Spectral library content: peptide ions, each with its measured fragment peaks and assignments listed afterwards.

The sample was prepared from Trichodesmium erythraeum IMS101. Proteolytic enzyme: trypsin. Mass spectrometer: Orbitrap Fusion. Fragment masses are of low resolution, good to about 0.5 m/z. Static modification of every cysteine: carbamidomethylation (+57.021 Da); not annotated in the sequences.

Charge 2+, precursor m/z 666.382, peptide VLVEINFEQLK
136.06 49
137.17 13
147.10 19 y1
175.14 29
185.20 100 a2
186.13 15
201.11 27
213.09 97 b2
224.98 13
226.12 30
229.17 36
244.15 16
245.07 14
262.07 15
263.10 33
283.99 13
312.07 22 b3
314.04 23
341.04 27
342.16 22
343.10 13
355.00 24
357.13 23
359.01 31
370.17 17 y3-18
371.19 20 y3-17
385.26 17
388.22 30 y3
401.14 43
402.17 22
426.21 18
441.32 15 b4
451.17 14
454.17 13
504.21 17
517.23 24 y4
518.20 14
519.20 18
536.28 14 b5-18
576.28 13
583.22 14
617.29 16
626.29 89
627.29 87
628.33 39
629.26 15
633.22 21
635.25 18
646.33 13 y5-18
664.35 36 y5
718.38 17
721.33 14
760.28 15
761.34 13
775.35 14
778.35 57 y6
779.31 18 y6 iso1
801.34 13
891.48 49 y7
892.47 19 y7 iso1
1020.50 36 y8
1021.52 23 y8 iso1
1119.55 32 y9
1120.48 35
Est. probability: 99%

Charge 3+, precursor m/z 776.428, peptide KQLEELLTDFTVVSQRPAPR
128.82 8
129.16 14 b2(2+)
197.15 9
200.15 8
222.11 8
239.16 8 b2-18
240.11 11 b2-17
259.14 7
322.17 7
353.18 8 b3-17
370.12 7 b3
374.14 7
440.20 15 y4
441.27 8
478.25 19 b8(2+)
601.00 7
629.28 35
629.82 39 y11(2+)
630.34 20
636.30 10
649.33 6
678.32 7
680.30 10
686.89 8
687.35 10 y12(2+)
728.34 11
737.31 63 y13(2+)
737.85 22
738.32 28
765.20 16
771.05 8
793.91 22
794.40 45 y14(2+)
794.89 18
795.38 10
797.37 6
850.40 38 y15(2+)
850.93 31
851.40 17
893.44 12 y8-17
894.45 6 y8-17 iso1
906.49 8
914.96 15
915.45 27 y16(2+)
915.95 13
951.40 13
962.50 7
970.94 9
971.50 7
979.46 18
979.98 37 y17(2+)
980.48 25
980.92 6
1035.98 35
1036.48 100 y18(2+)
1036.99 68
1037.49 16
1038.00 8
1091.49 17
1092.03 23
1092.48 19
1100.01 7
1100.48 30 y19(2+)
1101.02 30
Est. probability: 99%